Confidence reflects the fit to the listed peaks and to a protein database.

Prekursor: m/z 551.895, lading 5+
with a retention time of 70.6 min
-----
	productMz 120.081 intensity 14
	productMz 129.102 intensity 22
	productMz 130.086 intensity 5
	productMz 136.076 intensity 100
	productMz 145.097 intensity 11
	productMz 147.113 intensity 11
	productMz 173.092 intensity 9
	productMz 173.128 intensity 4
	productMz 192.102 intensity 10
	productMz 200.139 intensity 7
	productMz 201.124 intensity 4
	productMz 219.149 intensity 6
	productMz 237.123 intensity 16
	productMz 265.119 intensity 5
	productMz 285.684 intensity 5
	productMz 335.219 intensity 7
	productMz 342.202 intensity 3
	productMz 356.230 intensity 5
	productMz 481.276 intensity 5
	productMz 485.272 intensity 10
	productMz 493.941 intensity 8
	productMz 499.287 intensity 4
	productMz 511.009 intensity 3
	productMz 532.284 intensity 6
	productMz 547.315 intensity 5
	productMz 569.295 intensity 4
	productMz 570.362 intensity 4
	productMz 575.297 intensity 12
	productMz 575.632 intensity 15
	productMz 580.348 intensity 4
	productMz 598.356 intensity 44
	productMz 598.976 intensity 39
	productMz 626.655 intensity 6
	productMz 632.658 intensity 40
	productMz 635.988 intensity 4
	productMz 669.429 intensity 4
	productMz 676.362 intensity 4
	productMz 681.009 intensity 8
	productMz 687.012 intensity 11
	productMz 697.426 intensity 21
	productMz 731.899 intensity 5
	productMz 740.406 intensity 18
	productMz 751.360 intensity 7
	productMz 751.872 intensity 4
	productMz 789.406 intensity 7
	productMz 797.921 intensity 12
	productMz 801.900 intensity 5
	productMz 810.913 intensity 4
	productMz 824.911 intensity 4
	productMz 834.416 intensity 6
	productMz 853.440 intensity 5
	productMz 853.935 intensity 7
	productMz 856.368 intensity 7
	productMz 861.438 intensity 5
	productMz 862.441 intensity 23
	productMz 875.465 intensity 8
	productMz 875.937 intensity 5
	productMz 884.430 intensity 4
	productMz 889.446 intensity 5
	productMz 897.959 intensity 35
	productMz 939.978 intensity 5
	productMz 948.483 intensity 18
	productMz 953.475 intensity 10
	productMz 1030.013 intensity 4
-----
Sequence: AGKVELVYTAEDGTVERRPLYNFK
Certainty: fairly confident, 90%
Elemental formula: C124H195N33O38
Monoisotopic mass: 2754.4341 Da
Matched intensity: 81%
Cleavages seen: 11 of 23
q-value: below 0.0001
Taxon: Trichoplusia ni
Neutral mass: 2754.439 Da
Order not shown by the fragments: A1-V4, G13-E16, R17-F23
Peak identities: 147.113 = y1; 547.315 = y8++; 740.406 = y12++; 493.941 = y12+++; 797.921 = y13++; 532.284 = y13+++; 862.441 = y14++; 575.297 = y14+++; 897.959 = y15++; 598.976 = y15+++; 948.483 = y16++; 632.658 = y16+++; 1030.013 = y17++; 687.012 = y17+++; 356.230 = b4; 485.272 = b5; 598.356 = b6; 697.426 = b7; 481.276 = b9++; 129.102 = y1-H2O; 130.086 = y1-NH3; 731.899 = y12-NH3++; 789.406 = y13-NH3++; 853.440 = y14-H2O++; 853.935 = y14-NH3++; 889.446 = y15-NH3++; 939.978 = y16-NH3++; 120.081 = b3-H2O++; 580.348 = b6-H2O; 570.362 = a6; 669.429 = a7; 145.097 = int TA-CO; 173.092 = int TA; 173.128 = int TV-CO; 201.124 = int TV; 237.123 = int YT-CO; 265.119 = int YT; 342.202 = int VEL; 136.076 = imm(Y); 575.632 = y14+++ isotope

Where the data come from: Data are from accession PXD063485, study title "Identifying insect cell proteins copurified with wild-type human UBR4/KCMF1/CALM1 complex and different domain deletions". Species of origin: Trichoplusia ni. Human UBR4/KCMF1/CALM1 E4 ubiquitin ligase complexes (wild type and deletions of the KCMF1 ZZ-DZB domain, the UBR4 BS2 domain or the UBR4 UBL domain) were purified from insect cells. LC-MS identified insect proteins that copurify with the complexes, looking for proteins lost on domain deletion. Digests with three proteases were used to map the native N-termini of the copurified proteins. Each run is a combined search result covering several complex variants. Recorded for this sample: strain: High Five cells; material: purified recombinant human UBR4/KCMF1/CALM1 complex with copurified insect proteins; extract: HisTrap affinity and size-exclusion purification. The digest was prepared with trypsin. Recorded with HCD fragmentation (instrument: Orbitrap Exploris 480).